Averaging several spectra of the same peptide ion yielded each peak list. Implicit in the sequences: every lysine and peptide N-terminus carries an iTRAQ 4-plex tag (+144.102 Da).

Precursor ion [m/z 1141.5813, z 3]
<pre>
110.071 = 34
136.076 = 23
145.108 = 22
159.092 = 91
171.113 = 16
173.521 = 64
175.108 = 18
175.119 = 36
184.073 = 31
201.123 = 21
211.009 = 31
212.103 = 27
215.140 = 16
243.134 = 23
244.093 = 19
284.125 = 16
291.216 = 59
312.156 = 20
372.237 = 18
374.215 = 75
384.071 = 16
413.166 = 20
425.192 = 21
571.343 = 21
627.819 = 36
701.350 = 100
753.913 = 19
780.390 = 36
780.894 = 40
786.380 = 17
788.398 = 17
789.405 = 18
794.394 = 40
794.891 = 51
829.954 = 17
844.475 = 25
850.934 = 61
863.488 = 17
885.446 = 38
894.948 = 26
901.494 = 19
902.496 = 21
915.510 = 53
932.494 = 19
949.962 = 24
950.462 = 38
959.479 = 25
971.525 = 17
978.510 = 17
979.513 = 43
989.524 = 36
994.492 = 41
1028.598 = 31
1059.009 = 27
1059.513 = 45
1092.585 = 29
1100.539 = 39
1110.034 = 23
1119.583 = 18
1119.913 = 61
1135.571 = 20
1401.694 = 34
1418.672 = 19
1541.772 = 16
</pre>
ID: FNTSIRDFEFWLSEAETLLAM(ox)KDQAR [0.99]
PTMs: oxidation on M21
Calculated mass: 3421.7220 Da
Explained intensity: 55%
Backbone bonds with an ion: 13 of 25
Order not fixed by the main ion series: F1-R6, F8-E9, S13-E14, T17-L18, A20-D23, Q24-A25
Assigned peaks:
m/z 701.350: b10^2
m/z 159.092: immonium W
m/z 374.215: y3
m/z 850.934: b12^2
m/z 915.510: y7-CH4SO
m/z 794.891: b11^2 isotope
m/z 1059.513: b16^2 isotope
m/z 979.513: y7
m/z 994.492: b15^2
m/z 794.394: b11^2
m/z 1100.539: b17-H2O^2
m/z 950.462: b14-NH3^2
m/z 885.446: b13-H2O^2
m/z 175.119: y1
m/z 627.819: b9^2
m/z 1401.694: b10
m/z 1028.598: y8-CH4SO
m/z 1092.585: y8
m/z 1059.009: b16^2
m/z 844.475: y6-CH4SO
m/z 949.962: b14-H2O^2
m/z 145.108: intact tag
m/z 201.123: int. SI
m/z 1135.571: p-H2O^3
m/z 753.913: y12^2
m/z 244.093: int. DQ
m/z 863.488: b6
m/z 978.510: b7
m/z 215.140: int. TL

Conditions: Organism: Plasmodium falciparum. Tandem mass spectra were obtained by HCD.